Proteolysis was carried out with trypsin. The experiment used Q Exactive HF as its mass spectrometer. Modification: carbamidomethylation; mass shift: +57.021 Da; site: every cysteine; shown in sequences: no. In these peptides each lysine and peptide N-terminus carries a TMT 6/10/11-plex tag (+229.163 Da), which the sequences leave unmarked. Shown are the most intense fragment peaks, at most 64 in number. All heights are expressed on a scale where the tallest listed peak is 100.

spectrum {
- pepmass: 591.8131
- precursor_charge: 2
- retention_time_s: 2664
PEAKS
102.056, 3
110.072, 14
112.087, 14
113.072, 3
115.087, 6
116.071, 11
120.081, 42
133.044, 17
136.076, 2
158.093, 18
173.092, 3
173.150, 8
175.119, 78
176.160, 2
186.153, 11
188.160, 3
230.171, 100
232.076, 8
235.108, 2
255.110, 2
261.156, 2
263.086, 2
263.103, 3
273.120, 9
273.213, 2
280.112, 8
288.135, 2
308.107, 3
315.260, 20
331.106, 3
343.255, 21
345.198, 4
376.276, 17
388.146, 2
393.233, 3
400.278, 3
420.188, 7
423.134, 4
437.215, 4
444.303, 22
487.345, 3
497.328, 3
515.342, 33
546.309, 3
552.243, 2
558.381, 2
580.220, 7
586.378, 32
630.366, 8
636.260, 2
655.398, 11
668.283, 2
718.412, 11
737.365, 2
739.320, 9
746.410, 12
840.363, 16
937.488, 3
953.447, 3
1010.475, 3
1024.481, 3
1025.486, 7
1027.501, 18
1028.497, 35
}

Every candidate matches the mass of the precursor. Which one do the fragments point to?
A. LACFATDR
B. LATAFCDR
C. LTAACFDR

C, i.e. LTAACFDR. Matched b and y ions per candidate: 3 for A, 6 for B and 10 for C.

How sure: 0.99
Labelled peaks: 112.09 immonium R-NH3 | 120.08 immonium F | 133.04 immonium C(cam) | 158.09 y1-NH3 | 173.09 int TA | 175.12 y1 | 230.17 intact tag | 232.08 int AC | 235.11 int FD-CO | 263.10 int FD | 273.12 y2-NH3 | 280.11 int CF-CO | 308.11 int CF | 315.26 a1 | 343.26 b1 | 420.19 y3-NH3 | 423.13 int CFD | 437.22 y3 | 444.30 b2 | 487.35 a3 | 497.33 b3-H2O | 515.34 b3 | 558.38 a4 | 580.22 y4-NH3 | 586.38 b4 | 668.28 y5 | 718.41 a5 | 739.32 y6 | 746.41 b5 | 840.36 y7